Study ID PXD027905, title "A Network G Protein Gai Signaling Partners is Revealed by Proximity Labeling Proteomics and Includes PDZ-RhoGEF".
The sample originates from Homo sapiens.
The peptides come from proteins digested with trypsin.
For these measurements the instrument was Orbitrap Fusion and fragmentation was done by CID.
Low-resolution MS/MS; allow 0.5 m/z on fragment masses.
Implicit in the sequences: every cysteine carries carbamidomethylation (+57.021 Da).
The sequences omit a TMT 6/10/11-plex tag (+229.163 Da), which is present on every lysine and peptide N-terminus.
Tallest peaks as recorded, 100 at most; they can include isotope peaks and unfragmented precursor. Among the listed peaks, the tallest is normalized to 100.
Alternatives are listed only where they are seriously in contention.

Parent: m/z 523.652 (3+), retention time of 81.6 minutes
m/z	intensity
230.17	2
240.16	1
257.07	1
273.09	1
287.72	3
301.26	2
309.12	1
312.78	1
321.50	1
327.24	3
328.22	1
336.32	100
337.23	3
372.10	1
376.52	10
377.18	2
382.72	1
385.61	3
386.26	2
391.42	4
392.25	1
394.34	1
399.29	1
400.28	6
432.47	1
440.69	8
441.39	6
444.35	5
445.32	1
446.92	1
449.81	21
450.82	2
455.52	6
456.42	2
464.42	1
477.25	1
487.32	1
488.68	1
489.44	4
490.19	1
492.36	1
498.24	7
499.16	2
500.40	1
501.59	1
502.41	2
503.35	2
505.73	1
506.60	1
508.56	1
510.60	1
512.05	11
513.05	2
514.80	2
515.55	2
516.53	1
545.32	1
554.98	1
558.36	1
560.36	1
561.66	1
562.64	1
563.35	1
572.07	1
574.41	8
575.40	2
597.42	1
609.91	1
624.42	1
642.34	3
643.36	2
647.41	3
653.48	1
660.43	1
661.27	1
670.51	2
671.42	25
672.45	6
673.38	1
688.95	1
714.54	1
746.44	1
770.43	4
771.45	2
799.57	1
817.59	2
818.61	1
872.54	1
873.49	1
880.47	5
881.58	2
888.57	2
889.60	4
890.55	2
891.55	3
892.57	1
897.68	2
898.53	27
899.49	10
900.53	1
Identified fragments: 336.32 [y4++], 898.53 [b6], 671.42 [y4], 449.81 [b6++], 899.49 [b6 iso1], 574.41 [y3], 498.24 [b7++], 672.45 [y4 iso1], 400.28 [y5++], 444.35 [b2], 770.43 [b5], 489.44 [b7-H2O++], 287.72 [y3++], 642.34 [b4], 771.45 [b5 iso1], 575.40 [y3 iso1], 445.32 [b2 iso1]
Interpretation: TIPTQQPPTK [secure, 99%]
Mods: only the fixed ones; Elemental formula: C65[13C]8H123N15[15N]2O20; Intensity explained: 62%; Backbone bonds with an ion: 5 of 9; Protein's organism: Homo sapiens; Order not fixed by the main ion series: T1-I2, P3-T4, P8-K10